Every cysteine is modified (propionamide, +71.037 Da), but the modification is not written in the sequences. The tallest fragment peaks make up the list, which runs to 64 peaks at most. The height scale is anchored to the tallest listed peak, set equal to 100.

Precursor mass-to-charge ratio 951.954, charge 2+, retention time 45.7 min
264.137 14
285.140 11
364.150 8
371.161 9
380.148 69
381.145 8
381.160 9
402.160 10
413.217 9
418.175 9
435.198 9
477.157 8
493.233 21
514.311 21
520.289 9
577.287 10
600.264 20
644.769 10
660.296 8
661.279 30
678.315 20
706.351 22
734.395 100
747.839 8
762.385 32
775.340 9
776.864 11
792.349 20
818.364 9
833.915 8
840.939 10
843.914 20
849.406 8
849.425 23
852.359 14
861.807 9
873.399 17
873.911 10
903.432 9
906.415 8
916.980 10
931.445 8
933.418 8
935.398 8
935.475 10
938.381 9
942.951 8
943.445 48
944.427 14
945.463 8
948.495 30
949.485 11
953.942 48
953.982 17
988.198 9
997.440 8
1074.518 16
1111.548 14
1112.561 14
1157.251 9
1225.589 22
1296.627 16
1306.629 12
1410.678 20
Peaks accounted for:
mz,ion
514.311,y4
734.395,y6
849.425,y7
948.495,y8
1111.548,y9
1225.589,y10
1296.627,y11
1410.678,y12
762.385,y13^2
843.914,y14^2
380.148,b3
493.233,b4
678.315,b6
792.349,b7
931.445,y8-NH3
660.296,b6-H2O
661.279,b6-NH3
775.340,b7-NH3
938.381,b8-NH3
942.951,prec-H2O^2
943.445,prec-NH3^2
413.217,internal-INAN
1112.561,y9 iso1
Sequences that fit:
1. TDYINANYVDGYNRPK	99%
PTMs: none; Elemental formula: C84H123N23O28; Explained intensity: 55%; Cleavages seen: 10 of 15; Source protein: Receptor-type tyrosine-protein phosphatase zeta (PTPRZ1, P23471); Measured neutral mass: 1901.893 Da; Cleavage: one end was not made by the enzyme

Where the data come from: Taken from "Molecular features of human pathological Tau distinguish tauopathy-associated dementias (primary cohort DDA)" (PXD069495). The sample was prepared from Homo sapiens. Conditions of this sample: material: cerebral cortex; clinical group: Alzheimer disease; extract: sarkosyl-insoluble fraction. The proteins had been digested by trypsin. The spectra were recorded on timsTOF Pro.